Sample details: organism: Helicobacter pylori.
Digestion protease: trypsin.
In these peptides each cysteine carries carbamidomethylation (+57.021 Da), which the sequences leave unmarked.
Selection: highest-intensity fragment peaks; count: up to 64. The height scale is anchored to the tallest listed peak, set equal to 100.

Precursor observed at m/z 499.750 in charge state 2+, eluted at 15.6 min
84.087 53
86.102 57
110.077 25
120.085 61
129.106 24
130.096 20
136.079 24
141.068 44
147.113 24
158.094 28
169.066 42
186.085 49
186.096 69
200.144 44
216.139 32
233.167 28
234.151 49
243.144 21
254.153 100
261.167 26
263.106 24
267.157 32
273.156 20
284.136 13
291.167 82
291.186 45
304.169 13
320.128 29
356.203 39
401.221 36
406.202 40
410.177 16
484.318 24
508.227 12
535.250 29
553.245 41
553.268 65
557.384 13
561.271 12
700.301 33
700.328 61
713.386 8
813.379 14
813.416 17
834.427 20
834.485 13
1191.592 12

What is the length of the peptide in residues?
Number of residues: 9.

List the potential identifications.
#1 ANIFFDGSK - 99%

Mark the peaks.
{"147.113": "y1 +K", "234.151": "y2 +S", "291.167": "y3 +G", "406.202": "y4 +D", "553.268": "y5 +F", "700.328": "y6 +F", "813.416": "y7 +I", "186.085": "b2 +AN", "216.139": "y2-H2O", "273.156": "y3-H2O", "535.250": "y5-H2O", "169.066": "b2-NH3", "158.094": "a2", "320.128": "int(FDG)", "410.177": "int(FFD)"}

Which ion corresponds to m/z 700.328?
Identity of m/z 700.328: y6 - the last 6 residues (FFDGSK), charge 1+.

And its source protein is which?
Putative periplasmic protein (HPKE_07510, A0A7G1HPH0, Helicobacter pylori), residues 116 to 124 (not unique: other genes encoding it, 3).